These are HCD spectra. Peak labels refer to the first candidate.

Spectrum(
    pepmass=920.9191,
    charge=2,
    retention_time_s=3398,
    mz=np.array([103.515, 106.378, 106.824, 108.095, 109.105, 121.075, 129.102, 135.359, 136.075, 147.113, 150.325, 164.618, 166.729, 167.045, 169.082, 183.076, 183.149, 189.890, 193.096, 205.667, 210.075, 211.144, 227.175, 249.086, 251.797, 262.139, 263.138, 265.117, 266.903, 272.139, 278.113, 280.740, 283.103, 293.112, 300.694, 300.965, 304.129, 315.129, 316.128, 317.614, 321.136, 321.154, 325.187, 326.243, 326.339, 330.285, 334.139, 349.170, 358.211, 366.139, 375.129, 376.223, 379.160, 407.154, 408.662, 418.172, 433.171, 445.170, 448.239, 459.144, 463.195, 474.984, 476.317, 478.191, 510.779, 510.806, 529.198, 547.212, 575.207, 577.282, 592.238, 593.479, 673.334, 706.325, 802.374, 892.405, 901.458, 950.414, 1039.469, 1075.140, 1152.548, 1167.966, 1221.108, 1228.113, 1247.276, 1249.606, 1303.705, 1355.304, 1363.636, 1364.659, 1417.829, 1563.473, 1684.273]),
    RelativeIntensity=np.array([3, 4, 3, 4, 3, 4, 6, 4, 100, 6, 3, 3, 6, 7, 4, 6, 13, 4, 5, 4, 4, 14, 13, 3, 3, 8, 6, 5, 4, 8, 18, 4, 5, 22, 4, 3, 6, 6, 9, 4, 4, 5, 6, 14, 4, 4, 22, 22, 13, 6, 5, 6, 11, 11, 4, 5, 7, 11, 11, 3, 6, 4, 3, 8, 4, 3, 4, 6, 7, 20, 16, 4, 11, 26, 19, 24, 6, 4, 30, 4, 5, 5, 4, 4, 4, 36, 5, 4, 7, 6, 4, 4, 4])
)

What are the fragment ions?
147.113: y1 +K, 262.139: y2 +D, 349.170: y3 +S, 448.239: y4 +V, 577.282: y5 +E, 706.325: y6 +E, 892.405: y7 +W, 1039.469: y8 +F, 1152.548: y9 +I, 1249.606: y10 +P, 1363.636: y11 +N, 278.113: b3 +GGY, 407.154: b4 +E, 478.191: b5 +A, 592.238: b6 +N, 802.374: b8 +PI, 129.102: y1-18, 575.207: b6-17, 379.160: a4, 183.149: PI-28 internal, 211.144: PI internal, 265.117: YE-28 internal, 293.112: YE internal, 315.129: EAN internal, 316.128: WE internal, 325.187: NPI internal, 358.211: PIF internal, 445.170: WEE internal, 463.195: FWE internal, 673.334: PIFWE internal, 136.075: immonium Y

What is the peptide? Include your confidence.
GGYEANPIFWEEVSDK
Conf.: very high